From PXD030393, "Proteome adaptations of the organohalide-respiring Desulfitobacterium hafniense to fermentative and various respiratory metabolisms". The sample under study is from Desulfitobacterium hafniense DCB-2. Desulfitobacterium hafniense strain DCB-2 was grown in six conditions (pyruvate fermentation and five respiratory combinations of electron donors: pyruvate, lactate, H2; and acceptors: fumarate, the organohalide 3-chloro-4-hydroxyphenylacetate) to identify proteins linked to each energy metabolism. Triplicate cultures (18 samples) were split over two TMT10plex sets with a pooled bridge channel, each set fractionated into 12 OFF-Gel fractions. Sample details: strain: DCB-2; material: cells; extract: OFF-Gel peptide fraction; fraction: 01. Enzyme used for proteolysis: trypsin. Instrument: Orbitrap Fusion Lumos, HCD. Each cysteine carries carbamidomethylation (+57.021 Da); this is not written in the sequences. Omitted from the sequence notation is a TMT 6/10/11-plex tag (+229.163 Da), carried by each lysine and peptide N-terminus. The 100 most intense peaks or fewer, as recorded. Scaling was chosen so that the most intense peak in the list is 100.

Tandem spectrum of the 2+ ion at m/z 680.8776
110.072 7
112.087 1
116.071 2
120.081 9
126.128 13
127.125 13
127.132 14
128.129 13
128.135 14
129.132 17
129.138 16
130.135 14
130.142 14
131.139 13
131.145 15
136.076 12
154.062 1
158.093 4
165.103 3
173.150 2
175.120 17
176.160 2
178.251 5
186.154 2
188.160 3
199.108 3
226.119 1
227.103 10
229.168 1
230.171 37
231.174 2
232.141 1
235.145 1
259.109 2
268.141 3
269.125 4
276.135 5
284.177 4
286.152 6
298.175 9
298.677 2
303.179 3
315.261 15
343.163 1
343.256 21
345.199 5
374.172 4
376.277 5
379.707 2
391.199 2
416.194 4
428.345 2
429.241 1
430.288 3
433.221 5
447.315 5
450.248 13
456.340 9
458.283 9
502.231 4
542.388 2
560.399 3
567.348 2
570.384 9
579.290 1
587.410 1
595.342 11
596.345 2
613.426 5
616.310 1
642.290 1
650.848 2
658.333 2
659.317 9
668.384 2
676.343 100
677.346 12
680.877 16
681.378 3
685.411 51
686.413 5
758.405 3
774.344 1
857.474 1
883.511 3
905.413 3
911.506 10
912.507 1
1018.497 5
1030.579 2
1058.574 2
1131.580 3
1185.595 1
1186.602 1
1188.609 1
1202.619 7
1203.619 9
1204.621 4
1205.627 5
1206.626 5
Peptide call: LINDPEFQR
Confidence: 99%
Other possibilities: none
Modifications: only the fixed ones
Molecular formula: C58[13C]4H98N15[15N]O18
Monoisotopic mass: 1359.7350 Da
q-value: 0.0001
Taxon: Desulfitobacterium hafniense
Observed mass: 1359.741 Da
Assigned peaks: imm R-NH3 = 112.09, imm F = 120.08, tag reporter = 126.13, tag reporter = 127.13, tag reporter = 127.13, tag reporter = 128.13, tag reporter = 128.14, tag reporter = 129.13, tag reporter = 129.14, tag reporter = 130.14, tag reporter = 130.14, tag reporter = 131.14, tag reporter = 131.15, y1-NH3 = 158.09, y1 = 175.12, internal-PE-CO = 199.11, internal-PE = 227.10, whole tag = 230.17, whole tag M+1 = 231.17, internal-FQ = 276.14, y2-NH3 = 286.15, y2 = 303.18, a1 = 315.26, internal-IND = 343.16, b1 = 343.26, internal-PEF = 374.17, a2 = 428.35, y3-NH3 = 433.22, y3 = 450.25, b2 = 456.34, internal-PEFQ = 502.23, a3 = 542.39, b3 = 570.38, y4 = 579.29, y5-H2O = 658.33, y5-NH3 = 659.32, b4-NH3 = 668.38, y5 = 676.34, y5 M+1 = 677.35, precursor++ = 680.88, precursor++ M+1 = 681.38, b4 = 685.41, b4 M+1 = 686.41, y6-NH3 = 774.34, a6 = 883.51, y7 = 905.41, b6 = 911.51, b6 M+1 = 912.51, y8 = 1018.50, a7 = 1030.58, b7 = 1058.57